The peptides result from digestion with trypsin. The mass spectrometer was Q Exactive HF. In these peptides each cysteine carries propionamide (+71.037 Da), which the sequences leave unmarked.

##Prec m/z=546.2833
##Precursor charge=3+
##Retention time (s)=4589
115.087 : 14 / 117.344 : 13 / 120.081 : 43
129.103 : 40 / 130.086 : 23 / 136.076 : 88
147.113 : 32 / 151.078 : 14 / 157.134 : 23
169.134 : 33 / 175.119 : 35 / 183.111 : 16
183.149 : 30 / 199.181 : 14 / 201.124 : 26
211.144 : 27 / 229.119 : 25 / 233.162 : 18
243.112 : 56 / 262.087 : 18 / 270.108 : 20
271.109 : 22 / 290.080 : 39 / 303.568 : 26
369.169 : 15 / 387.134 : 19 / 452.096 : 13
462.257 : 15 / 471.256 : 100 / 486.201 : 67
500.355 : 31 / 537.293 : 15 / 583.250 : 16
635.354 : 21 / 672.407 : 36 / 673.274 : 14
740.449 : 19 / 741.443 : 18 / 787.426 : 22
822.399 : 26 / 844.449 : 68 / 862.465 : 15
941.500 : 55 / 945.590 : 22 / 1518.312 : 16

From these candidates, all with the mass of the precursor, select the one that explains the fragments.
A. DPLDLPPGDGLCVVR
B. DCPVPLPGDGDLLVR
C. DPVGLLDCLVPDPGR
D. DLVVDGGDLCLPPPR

Answer: B, DCPVPLPGDGDLLVR. Matched b and y ions by option: 1 for A, 11 for B, 1 for C and 2 for D.

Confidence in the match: 99%
Ions assigned:
| m/z | ion |
|---|---|
| 175.119 | y1+ |
| 262.087 | a2+ |
| 270.108 | int PGD |
| 290.080 | b2+ |
| 387.134 | b3+ |
| 462.257 | y9-H2O++ |
| 471.256 | y9++ |
| 486.201 | b4+ |
| 500.355 | y4+ |
| 583.250 | b5+ |
| 672.407 | y6+ |
| 787.426 | y7+ |
| 844.449 | y8+ |
| 941.500 | y9+ |